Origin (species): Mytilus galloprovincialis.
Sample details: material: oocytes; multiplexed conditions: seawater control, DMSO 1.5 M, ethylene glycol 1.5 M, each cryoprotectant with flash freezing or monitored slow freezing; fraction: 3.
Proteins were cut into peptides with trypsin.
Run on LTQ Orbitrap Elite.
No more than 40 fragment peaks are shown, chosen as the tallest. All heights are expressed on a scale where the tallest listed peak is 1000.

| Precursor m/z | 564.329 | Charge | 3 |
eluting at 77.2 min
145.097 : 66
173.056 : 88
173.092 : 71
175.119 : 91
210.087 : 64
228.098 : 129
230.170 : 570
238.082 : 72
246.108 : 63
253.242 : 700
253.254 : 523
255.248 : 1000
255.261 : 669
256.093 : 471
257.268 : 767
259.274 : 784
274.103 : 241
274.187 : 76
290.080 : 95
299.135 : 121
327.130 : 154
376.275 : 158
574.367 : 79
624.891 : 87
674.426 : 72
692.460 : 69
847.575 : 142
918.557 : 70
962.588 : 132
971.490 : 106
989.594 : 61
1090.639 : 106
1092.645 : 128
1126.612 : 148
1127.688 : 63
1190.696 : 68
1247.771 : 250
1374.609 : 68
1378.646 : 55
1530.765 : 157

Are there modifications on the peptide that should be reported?
Yes. Modification list: a TMT 6/10/11-plex tag on K11 and a TMT 6/10/11-plex tag on K12.

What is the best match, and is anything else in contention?
* DGTAVTAIDNK[TMT6plex]K[TMT6plex], probability 99%

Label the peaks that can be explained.
376.275 (y1), 847.575 (y3), 1247.771 (y7), 173.056 (b2), 274.103 (b3), 256.093 (b3-H2O), 327.130 (b4-H2O), 246.108 (a3), 230.170 (cleaved tag)

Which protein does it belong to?
Citrate synthase (MGAL_10B048303, A0A8B6C153), residues 227 to 238.

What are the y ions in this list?
y1, y3 and y7.

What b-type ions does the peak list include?
b2 and b3.